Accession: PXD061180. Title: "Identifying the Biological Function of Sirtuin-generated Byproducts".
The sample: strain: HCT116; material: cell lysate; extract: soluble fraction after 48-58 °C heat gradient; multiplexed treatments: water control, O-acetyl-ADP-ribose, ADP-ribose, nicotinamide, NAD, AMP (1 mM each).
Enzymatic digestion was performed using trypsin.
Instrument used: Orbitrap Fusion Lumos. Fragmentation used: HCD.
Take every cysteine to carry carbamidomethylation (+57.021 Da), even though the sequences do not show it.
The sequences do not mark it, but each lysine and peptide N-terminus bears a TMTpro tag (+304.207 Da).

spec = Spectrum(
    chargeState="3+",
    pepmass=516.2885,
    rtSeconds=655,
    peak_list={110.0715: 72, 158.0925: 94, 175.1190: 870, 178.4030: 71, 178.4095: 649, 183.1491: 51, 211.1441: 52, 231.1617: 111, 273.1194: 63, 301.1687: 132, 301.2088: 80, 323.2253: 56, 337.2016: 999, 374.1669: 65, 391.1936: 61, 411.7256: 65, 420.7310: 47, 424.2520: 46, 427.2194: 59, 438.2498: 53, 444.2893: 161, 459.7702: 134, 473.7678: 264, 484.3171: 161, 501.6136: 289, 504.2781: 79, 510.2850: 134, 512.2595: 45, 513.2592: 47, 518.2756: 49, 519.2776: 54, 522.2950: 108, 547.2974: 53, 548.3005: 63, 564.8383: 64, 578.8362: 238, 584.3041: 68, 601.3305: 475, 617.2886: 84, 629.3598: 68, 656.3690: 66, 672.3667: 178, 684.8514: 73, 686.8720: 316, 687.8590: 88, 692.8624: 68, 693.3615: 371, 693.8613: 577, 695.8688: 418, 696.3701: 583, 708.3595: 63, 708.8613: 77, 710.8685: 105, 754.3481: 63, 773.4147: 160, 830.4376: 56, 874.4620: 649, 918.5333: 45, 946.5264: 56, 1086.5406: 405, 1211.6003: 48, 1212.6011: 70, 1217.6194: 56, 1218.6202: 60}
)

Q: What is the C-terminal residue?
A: Arginine, R.

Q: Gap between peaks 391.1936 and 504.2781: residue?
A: Difference 113.0845, in line with leucine or isoleucine (L/I) (residue mass 113.0841).

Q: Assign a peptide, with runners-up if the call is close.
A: {"RPDTTAPLTDR": "confident, 99%"}

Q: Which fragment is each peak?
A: 175.1190 y_1; 391.1936 y_3; 504.2781 y_4; 601.3305 y_5; 301.1687 y_5²⁺; 672.3667 y_6; 773.4147 y_7; 874.4620 y_8; 1086.5406 y_10; 231.1617 b_1²⁺; 337.2016 b_3²⁺; 438.2498 b_5²⁺; 946.5264 b_6; 473.7678 b_6²⁺; 522.2950 b_7²⁺; 578.8362 b_8²⁺; 629.3598 b_9²⁺; 686.8720 b_10²⁺; 158.0925 y_1-NH3; 273.1194 y_2-NH3; 374.1669 y_3-NH3; 584.3041 y_5-NH3; 656.3690 b_3-NH3; 918.5333 a_6; 510.2850 prec-H2O³⁺; 183.1491 int PL-CO; 211.1441 int PL; 427.2194 int PLTD

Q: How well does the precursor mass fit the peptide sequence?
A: Against the calculated m/z of 516.2885, the error is +0.1 ppm.

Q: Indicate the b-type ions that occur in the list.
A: b1, b3, b5, b6, b7, b8, b9 and b10.